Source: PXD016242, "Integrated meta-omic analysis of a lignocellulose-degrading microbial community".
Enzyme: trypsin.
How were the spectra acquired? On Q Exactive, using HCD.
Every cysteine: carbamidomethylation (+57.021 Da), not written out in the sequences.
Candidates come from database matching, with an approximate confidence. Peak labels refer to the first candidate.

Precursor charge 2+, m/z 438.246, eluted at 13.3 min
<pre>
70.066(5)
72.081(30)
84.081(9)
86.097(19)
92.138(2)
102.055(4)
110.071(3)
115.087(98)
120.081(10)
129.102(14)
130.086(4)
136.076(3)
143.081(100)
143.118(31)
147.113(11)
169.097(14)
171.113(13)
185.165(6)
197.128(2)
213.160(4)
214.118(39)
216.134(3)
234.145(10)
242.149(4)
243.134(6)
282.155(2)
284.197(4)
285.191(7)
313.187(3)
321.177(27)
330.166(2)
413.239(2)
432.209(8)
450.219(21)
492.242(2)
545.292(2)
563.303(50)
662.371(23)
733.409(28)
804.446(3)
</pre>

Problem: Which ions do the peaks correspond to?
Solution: [(72.081, "immonium V"), (84.081, "immonium K-NH3"), (86.097, "immonium L/I"), (102.055, "immonium E"), (115.087, "a2"), (129.102, "y1-H2O"), (130.086, "y1-NH3"), (143.081, "b2"), (143.118, "internal AV-CO"), (147.113, "y1"), (171.113, "internal AV"), (185.165, "internal VI-CO"), (213.160, "internal VI"), (214.118, "b3"), (216.134, "y2-H2O"), (234.145, "y2"), (242.149, "internal AAV"), (243.134, "internal IE"), (282.155, "y5(2+)"), (284.197, "internal AVI"), (285.191, "a4"), (313.187, "b4"), (321.177, "y3"), (330.166, "internal IES"), (413.239, "internal AVIE"), (432.209, "y4-H2O"), (450.219, "y4"), (545.292, "y5-H2O"), (563.303, "y5"), (662.371, "y6"), (733.409, "y7"), (804.446, "y8")]

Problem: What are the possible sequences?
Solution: AAAVIESSK [very high, 99%]

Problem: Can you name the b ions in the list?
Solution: b2, b3 and b4.

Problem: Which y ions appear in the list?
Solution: y1, y2, y3, y4, y5, y6, y7 and y8.

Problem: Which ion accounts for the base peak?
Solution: That's b2 at m/z 143.081, in other words the first 2 residues (AA), charge 1+.

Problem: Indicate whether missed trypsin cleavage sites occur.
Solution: Zero.